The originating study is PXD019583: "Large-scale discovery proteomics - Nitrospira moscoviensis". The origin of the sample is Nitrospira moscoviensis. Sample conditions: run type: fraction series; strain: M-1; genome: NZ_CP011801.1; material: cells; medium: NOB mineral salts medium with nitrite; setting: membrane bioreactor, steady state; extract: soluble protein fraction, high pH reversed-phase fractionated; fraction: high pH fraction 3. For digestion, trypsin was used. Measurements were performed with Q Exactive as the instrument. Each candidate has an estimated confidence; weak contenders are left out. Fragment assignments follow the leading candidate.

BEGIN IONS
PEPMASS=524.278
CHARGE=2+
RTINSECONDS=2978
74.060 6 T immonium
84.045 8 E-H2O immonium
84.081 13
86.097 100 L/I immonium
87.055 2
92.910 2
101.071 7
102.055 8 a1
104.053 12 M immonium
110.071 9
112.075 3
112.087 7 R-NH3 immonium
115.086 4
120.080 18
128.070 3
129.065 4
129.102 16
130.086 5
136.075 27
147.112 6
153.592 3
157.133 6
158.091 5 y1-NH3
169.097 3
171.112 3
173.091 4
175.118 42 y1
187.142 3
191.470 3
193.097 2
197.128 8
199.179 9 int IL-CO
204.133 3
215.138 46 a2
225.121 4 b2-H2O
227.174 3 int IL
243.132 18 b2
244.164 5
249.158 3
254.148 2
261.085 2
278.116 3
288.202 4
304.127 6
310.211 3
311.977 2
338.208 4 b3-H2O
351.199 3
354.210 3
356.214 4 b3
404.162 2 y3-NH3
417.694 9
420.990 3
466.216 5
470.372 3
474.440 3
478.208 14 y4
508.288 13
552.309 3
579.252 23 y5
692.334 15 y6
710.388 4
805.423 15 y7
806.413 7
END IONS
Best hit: EILLTGMDR (very strong)
Calculated mass: 1046.5430 Da
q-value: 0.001
Protein: Glycosyltransferase 2-like domain-containing protein (NITMOv2_3494, A0A0K2GG15)
Position in protein: 159-167
Precursor neutral mass: 1046.541 Da
Residues whose order the peaks leave open: E1-I2, G6-D8